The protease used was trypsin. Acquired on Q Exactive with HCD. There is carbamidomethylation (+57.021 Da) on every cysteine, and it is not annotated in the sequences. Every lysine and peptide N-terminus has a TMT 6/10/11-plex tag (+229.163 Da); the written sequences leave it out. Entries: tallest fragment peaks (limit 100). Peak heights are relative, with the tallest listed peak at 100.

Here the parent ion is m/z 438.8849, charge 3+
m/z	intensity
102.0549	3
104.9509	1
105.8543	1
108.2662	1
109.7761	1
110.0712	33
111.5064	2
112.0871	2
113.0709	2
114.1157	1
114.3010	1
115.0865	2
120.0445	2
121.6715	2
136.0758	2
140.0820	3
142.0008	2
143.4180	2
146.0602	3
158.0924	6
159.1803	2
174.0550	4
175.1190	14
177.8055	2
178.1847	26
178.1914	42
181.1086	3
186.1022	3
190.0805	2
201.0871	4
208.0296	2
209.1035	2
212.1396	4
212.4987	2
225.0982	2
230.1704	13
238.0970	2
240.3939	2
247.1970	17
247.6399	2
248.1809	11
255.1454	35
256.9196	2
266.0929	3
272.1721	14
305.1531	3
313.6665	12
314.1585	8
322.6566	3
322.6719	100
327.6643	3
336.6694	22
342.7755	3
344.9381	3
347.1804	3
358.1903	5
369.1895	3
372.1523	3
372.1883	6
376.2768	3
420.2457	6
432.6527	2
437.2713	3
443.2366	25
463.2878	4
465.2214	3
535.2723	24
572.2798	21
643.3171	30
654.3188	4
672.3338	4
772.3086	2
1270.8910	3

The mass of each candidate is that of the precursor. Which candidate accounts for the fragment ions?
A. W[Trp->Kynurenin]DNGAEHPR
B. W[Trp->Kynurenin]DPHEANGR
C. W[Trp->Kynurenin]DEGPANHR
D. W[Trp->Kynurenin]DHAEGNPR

W[Trp->Kynurenin]DHAEGNPR, labeled D.

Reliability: good
Peak assignments: 102.0549 = imm(E), 110.0712 = imm(H), 112.0871 = imm(R-17), 158.0924 = y1-17, 175.1190 = y1, 181.1086 = internal-HA-28, 201.0871 = internal-AE, 209.1035 = internal-HA, 230.1704 = tag ion, 255.1454 = y2-17, 272.1721 = y2, 327.6643 = b3-18^2+, 336.6694 = b3^2+, 369.1895 = y3-17, 372.1523 = internal-AEGN, 372.1883 = b4^2+, 420.2457 = b1, 443.2366 = y4, 465.2214 = b6^2+, 535.2723 = b2, 572.2798 = y5, 643.3171 = y6, 654.3188 = b3-18, 672.3338 = b3